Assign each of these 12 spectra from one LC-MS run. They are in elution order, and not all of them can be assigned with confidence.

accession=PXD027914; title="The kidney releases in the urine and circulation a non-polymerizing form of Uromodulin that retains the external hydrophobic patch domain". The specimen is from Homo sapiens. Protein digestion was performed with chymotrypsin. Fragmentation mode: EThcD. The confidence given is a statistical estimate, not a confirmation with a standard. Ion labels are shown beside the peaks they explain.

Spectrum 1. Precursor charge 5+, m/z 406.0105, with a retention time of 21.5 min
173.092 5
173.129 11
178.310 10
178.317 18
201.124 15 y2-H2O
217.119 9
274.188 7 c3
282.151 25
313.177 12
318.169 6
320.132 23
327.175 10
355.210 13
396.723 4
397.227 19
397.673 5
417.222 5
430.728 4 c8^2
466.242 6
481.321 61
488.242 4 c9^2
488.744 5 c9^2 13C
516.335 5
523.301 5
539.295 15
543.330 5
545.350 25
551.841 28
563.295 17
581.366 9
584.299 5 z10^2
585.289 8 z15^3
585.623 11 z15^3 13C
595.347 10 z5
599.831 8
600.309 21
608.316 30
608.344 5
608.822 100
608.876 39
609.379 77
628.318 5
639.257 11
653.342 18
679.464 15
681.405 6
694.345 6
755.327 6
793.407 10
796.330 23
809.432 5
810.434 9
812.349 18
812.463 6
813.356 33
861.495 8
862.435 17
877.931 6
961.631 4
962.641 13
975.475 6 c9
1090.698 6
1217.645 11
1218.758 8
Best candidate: AGKENITEDEAKEVHRSL (60%)

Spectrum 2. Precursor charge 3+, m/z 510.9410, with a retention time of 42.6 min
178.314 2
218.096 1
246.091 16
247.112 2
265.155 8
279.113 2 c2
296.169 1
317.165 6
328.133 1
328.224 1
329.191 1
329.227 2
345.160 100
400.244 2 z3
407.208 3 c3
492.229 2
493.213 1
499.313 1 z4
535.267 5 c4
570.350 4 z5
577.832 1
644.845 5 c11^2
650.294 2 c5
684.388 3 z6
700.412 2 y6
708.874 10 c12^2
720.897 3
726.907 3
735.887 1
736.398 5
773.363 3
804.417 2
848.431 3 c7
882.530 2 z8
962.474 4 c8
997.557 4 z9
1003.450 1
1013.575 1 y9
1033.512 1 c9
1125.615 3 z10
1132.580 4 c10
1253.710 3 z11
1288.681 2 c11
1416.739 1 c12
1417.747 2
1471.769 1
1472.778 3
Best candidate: M(ox)NKQDVVNAVRQL (99%)

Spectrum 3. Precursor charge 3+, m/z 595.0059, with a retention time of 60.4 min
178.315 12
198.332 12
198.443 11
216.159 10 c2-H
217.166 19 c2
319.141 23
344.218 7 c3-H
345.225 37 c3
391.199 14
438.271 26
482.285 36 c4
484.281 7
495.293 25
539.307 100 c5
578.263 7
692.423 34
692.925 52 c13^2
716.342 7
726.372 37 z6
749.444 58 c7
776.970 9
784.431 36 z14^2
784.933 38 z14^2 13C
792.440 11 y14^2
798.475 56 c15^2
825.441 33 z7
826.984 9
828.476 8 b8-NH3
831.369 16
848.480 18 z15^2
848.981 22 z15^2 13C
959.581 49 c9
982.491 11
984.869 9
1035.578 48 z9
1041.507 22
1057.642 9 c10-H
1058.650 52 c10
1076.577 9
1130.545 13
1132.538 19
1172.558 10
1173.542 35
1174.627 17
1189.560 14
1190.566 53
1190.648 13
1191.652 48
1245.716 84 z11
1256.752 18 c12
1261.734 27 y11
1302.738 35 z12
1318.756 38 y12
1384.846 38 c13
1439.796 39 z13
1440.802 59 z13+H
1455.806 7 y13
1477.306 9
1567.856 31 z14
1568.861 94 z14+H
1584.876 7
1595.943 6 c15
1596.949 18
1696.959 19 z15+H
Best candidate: AKQHGIPIPVTPKNPW (99%)

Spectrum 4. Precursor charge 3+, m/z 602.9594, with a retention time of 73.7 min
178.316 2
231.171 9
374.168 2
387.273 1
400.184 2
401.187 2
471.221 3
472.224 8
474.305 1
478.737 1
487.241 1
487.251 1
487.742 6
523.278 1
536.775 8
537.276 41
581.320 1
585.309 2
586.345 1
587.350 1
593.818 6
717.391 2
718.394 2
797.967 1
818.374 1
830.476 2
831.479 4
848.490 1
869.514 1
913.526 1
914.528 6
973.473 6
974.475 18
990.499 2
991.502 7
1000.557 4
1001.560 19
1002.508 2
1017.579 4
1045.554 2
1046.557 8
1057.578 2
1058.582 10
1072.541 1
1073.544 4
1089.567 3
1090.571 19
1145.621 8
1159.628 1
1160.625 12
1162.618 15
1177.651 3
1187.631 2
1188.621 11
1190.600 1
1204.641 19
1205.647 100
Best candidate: RLDVMM(ox)ETENRLHF (25%); RLDVM(ox)METENRLHF (15%)
The doubt is over which residue is modified.

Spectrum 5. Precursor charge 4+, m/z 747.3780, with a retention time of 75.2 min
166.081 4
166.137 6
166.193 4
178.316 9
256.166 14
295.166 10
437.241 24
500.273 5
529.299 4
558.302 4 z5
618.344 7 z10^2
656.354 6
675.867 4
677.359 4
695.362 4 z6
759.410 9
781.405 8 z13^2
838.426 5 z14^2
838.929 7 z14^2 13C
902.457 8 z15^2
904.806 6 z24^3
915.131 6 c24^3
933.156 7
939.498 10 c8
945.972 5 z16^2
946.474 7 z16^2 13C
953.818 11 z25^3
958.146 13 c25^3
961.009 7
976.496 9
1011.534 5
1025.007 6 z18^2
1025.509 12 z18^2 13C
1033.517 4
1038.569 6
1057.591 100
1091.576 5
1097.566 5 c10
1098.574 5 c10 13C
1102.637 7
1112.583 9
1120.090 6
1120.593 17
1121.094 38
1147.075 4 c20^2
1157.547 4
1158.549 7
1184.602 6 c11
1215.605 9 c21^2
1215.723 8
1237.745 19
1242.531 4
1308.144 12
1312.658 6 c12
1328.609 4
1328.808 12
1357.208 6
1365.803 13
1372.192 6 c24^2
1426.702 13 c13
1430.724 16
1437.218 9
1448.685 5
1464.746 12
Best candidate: (pyro)-QM(ox)IPLDPKGTSQNDPNWVVRHQGKEL (99%)

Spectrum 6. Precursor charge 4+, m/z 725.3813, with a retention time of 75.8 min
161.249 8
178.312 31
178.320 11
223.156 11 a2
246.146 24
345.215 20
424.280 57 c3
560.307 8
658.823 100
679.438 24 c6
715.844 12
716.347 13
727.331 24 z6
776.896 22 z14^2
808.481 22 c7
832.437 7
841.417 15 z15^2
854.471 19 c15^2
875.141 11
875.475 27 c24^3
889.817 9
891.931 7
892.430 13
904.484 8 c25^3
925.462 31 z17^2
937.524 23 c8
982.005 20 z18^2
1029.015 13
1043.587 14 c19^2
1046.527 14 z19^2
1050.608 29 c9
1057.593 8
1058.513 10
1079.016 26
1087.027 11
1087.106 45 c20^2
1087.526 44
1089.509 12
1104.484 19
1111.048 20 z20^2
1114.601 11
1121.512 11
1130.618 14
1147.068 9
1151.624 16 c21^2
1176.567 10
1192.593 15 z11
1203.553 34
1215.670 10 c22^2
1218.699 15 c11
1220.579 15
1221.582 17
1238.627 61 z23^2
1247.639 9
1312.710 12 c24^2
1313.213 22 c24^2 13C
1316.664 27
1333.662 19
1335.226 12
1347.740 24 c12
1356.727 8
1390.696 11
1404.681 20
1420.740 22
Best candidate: HIRAIAEELAPERGFLPPASEKHGSW (99%)

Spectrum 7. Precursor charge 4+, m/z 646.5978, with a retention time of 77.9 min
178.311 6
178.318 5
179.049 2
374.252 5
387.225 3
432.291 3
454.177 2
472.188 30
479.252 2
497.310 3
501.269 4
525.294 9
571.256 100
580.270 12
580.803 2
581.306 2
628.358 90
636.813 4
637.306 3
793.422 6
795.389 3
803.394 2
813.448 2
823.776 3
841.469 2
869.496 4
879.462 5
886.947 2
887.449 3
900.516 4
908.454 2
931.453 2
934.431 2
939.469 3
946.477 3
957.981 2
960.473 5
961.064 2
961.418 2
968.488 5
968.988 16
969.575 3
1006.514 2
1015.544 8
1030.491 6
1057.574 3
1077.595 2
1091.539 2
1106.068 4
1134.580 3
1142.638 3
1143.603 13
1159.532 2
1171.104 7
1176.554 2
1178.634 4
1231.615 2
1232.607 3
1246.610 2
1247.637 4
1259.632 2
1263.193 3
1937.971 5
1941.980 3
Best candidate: not identified

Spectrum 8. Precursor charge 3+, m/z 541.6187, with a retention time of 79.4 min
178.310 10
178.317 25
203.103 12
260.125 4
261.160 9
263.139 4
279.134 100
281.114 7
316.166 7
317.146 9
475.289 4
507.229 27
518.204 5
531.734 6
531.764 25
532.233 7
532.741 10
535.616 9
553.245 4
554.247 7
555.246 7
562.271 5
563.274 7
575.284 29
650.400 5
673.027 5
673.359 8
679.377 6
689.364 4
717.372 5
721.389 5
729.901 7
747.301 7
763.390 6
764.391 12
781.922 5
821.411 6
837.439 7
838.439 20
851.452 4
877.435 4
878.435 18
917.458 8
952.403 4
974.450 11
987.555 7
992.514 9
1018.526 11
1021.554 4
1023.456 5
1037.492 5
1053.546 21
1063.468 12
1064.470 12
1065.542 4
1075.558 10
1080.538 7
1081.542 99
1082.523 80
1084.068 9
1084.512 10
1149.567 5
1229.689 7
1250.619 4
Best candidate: unassigned

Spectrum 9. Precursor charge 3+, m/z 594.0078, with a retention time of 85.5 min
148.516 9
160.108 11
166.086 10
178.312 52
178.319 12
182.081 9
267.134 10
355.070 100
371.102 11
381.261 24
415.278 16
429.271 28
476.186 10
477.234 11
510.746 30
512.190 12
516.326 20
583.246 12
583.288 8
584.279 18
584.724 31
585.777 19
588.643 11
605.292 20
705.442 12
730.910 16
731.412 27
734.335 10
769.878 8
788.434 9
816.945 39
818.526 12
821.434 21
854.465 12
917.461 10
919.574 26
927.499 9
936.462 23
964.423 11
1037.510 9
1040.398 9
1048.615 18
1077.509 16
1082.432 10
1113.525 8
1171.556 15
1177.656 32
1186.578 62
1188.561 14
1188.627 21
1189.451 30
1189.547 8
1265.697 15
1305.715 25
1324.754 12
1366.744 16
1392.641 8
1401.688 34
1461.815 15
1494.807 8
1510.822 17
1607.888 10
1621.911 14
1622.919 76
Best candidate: no peptide assigned

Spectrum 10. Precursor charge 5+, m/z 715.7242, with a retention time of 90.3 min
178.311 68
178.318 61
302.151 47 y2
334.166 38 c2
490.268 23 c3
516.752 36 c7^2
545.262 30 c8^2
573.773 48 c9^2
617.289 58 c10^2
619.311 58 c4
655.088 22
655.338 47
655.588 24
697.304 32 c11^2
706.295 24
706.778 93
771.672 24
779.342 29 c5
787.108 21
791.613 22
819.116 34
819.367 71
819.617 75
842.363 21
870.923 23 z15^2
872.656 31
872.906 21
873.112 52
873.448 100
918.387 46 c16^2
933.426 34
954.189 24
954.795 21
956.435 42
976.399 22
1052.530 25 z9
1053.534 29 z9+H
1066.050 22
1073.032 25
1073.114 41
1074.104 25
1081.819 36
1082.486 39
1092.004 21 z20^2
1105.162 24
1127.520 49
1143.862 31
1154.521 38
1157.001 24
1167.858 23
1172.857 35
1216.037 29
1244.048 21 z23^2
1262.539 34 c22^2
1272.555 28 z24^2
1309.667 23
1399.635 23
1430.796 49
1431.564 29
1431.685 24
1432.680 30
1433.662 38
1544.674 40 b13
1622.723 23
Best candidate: RC(cam)REC(cam)RPGGSC(cam)APC(cam)GGDLTFDPGPRDLVEPW (90%)

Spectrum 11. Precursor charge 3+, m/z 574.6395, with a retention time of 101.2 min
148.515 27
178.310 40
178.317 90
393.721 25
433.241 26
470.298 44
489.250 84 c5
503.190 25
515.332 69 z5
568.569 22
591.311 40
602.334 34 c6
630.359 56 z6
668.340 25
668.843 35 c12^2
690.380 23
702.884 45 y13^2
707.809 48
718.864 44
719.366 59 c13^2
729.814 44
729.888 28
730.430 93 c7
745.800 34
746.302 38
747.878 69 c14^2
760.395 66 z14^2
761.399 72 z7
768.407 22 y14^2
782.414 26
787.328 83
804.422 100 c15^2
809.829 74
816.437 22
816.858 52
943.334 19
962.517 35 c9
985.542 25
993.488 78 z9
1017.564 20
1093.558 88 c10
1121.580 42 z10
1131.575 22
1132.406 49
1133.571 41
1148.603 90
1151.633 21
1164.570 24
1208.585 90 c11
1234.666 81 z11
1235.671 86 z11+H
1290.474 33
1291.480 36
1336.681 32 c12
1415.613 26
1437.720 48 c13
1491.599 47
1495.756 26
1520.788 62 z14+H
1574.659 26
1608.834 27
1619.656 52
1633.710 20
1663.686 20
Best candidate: SVMPGLKMTMDKTGLL (99%)

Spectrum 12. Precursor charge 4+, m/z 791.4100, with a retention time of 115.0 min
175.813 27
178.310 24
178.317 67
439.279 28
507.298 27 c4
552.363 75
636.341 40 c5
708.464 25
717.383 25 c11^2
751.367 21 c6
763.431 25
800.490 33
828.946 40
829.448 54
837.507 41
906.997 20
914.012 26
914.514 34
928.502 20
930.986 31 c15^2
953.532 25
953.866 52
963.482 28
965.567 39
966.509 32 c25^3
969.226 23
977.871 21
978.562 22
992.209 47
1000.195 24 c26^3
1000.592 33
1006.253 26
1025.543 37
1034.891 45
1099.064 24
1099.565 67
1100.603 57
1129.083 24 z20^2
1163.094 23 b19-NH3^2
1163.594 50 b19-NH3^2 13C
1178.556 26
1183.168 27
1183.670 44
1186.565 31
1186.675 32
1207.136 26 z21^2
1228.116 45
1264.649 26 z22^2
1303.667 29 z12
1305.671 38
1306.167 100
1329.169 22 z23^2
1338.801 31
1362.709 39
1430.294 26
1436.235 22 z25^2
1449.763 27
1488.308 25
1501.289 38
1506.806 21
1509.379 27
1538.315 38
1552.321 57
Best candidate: M(ox)KLTEDREQIRQGLEELQKVLPGGDTY (90%)